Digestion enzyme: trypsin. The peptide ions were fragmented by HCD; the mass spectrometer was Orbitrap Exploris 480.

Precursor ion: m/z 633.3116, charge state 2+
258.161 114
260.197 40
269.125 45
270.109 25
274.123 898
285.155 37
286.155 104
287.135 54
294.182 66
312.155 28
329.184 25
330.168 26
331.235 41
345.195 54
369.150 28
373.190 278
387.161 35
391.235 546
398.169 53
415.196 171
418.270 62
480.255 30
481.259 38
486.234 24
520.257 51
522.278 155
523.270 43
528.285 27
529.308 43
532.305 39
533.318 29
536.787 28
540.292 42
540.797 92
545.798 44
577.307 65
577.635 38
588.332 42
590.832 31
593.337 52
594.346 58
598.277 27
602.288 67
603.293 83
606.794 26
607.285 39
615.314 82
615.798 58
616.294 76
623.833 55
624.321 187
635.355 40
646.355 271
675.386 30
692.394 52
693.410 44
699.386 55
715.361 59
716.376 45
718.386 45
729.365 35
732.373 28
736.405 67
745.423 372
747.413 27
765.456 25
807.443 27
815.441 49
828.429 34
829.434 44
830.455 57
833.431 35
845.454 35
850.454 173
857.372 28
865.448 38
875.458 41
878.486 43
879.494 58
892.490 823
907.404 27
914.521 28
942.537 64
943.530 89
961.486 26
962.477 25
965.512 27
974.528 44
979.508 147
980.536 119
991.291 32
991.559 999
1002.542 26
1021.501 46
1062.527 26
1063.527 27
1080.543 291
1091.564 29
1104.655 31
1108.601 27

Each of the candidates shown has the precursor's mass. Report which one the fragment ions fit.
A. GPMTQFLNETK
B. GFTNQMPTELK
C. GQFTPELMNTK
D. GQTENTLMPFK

Choice D, GQTENTLMPFK. Looking at matched b and y ions, we get 0 for A, 2 for B, 1 for C and 9 for D.

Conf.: confident, 99%
What each peak is: 269.125 is b3-H2O, 270.109 is b3-NH3, 287.135 is b3, 294.182 is y2, 329.184 is internal NTL, 391.235 is y3, 398.169 is b4-H2O, 522.278 is y4, 635.355 is y5, 718.386 is y6-H2O, 736.405 is y6, 833.431 is y7-NH3, 850.454 is y7, 857.372 is b8-H2O, 961.486 is y8-H2O, 962.477 is y8-NH3, 979.508 is y8, 1062.527 is y9-H2O, 1063.527 is y9-NH3, 1080.543 is y9